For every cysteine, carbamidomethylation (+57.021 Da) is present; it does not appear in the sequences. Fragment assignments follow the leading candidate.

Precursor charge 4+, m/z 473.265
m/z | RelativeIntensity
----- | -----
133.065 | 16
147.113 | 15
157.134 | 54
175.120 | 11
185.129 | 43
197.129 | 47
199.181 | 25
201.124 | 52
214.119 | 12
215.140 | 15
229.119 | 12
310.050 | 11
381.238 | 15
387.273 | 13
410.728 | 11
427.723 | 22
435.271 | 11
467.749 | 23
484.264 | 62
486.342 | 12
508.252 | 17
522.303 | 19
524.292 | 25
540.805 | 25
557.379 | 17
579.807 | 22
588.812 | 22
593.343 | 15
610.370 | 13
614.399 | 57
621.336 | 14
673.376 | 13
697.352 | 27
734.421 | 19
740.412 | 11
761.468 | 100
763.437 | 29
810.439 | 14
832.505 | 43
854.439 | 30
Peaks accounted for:
147.113: y1
201.124: a2
229.119: b2
427.723: y7(2+)
484.264: y8(2+)
540.805: y9(2+)
593.343: y5-NH3
610.370: y5
697.352: b6
810.439: b7
854.439: y7
What it could be:
- DLKPENLLLDEHLNVK (highly likely)
Chemical formula: C84H140N22O27 | Calculated monoisotopic mass: 1889.0258 Da | Explained intensity: 28% | Backbone bonds with an ion: 7 of 15 | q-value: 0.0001 | Species: Saccharomyces cerevisiae | Neutral mass: 1889.031 Da | Residues whose order the peaks leave open: D1-L2, K3-N6, D10-E11, H12-V15
Probable co-eluting peptide: IAFGAVLVR (2+, m/z 473.30): y1 175.120, b2 185.129, y3 387.273, y4 486.342, y5 557.379, y6 614.399, y7 761.468, y8 832.505

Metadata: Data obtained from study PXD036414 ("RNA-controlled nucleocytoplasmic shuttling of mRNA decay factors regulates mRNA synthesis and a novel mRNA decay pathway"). Sample origin: Saccharomyces cerevisiae. The study asks how nucleocytoplasmic shuttling of the yeast mRNA decay factor Xrn1, imported by the karyopherin Kap120 through two nuclear localization sequences, controls mRNA synthesis and decay. Proteomics runs profile the interactome of FLAG-tagged Xrn1 purified from yeast. Digestion of the proteins employed trypsin. The measurements used Q Exactive as the mass spectrometer and HCD for fragmentation.